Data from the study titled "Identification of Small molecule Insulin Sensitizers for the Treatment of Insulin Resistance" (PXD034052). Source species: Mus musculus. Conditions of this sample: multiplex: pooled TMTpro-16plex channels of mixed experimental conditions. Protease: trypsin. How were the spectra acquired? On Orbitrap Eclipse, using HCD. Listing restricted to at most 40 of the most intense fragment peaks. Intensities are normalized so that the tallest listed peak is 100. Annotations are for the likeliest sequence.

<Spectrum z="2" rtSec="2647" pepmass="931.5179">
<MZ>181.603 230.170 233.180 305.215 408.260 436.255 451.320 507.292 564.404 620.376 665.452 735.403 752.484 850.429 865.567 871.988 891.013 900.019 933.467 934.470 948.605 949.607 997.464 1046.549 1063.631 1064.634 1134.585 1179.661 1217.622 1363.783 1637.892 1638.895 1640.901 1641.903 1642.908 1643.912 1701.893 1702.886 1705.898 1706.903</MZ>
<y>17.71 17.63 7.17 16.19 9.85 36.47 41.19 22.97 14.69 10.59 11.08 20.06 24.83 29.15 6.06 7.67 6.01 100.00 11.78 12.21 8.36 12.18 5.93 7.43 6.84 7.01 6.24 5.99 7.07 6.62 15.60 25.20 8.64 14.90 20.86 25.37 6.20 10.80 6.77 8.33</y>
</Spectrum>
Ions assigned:
  305.215 tag ion
  408.260 a1
  436.255 b1
  451.320 y1
  507.292 b2
  564.404 y2
  620.376 b3
  665.452 y3
  735.403 b4
  752.484 y4
  850.429 b5
  865.567 y5
  933.467 b6-CH4SO
  934.470 b6-CH4SO iso1
  948.605 y6-CH4SO
  997.464 b6
  1046.549 b7-CH4SO
  1063.631 y7-CH4SO
  1064.634 y7-CH4SO iso1
Best candidate: (+304.21)-MALDDM(+15.99)ISTLK(+304.21), probability 0.99
Mods: a TMTpro tag on the N-terminus, oxidation on M6 and a TMTpro tag on K11
Molecular formula: C68[13C]14H142N14[15N]4O25S2
Mass error: +1.4 ppm
Explained intensity: 47%
Cleavages seen: 10 of 10
From protein: T-complex protein 1 subunit gamma (Cct3, P80318)
Position in protein: 128-138
Order not shown by the fragments: none